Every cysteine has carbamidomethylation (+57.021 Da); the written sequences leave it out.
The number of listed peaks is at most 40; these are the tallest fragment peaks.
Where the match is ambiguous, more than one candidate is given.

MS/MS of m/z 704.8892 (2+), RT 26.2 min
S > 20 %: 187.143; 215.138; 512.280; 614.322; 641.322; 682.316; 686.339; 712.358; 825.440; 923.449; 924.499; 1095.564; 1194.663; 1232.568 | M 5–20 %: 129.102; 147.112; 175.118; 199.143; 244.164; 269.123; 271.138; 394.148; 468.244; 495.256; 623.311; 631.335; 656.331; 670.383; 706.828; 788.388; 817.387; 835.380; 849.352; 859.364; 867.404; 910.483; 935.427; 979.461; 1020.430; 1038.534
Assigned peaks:
| m/z | ion |
|---|---|
| 147.112 | y_1 +K |
| 244.164 | y_2 +P |
| 512.280 | y_5 +PGN |
| 641.322 | y_6 +E |
| 712.358 | y_7 +A |
| 825.440 | y_8 +L |
| 1095.564 | y_11 +GNV |
| 215.138 | b_2 +TL |
| 129.102 | y_1-H2O |
| 495.256 | y_5-NH3 |
| 623.311 | y_6-H2O |
| 468.244 | b_5-NH3 |
| 187.143 | a_2 |
| 269.123 | internal-PGN |
| 271.138 | internal-VGN |
First choice: TLVGNVLAEPGNPK
Probability correct: 99%
Modifications: none
Formula: C62H105N17O20
Monoisotopic mass: 1407.7722 Da
Mass error: -5.9 ppm
Explained intensity: 53%
Bonds covered: 8 of 13
Residues whose order the peaks leave open: T1-L2, G4-V6, P10-N12

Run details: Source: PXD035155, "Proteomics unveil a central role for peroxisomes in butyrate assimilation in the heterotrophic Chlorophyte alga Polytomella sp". The sample was sourced from Polytomella sp. SAG 198.80. Enzyme: trypsin. MS instrument: Q Exactive HF.